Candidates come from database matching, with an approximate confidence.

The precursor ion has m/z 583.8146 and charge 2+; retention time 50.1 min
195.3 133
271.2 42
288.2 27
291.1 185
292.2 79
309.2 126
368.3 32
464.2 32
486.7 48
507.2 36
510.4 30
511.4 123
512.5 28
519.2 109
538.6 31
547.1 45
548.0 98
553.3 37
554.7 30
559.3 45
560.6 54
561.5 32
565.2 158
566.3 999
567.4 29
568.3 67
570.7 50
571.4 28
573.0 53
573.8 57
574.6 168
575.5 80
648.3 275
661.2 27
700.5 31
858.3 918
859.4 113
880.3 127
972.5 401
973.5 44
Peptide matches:
* GHNPLPSPWR[Label:13C(6)], probability 65%
Peak assignments: 858.3 y7, 972.5 y8, 648.3 y5, 291.1 b3-H2O, 574.6 precursor-H2O²⁺, 195.3 b2, 309.2 b3, 859.4 y7 isotope, 519.2 b5, 486.7 y8²⁺, 973.5 y8 isotope, 464.2 y3

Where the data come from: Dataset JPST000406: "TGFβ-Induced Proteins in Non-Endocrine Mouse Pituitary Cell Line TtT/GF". Sampled organism(s): Mus musculus. TtT/GF cells SILAC-labelled (light Arg/Lys vs 13C6 Arg/Lys); vehicle (light) mixed with TGFβ or SB431542 (heavy) samples; proteins fractionated into about 24 fractions; LC-MS/MS on LTQ Orbitrap. Sample conditions: strain: TtT/GF; material: cultured cells; silac mix: vehicle (light) and SB431542 TGFβ receptor I inhibitor (heavy); fraction: fraction 24. Cleaved with trypsin. Instrument for these spectra: LTQ Orbitrap. Low-resolution MS/MS; allow 0.5 m/z on fragment masses.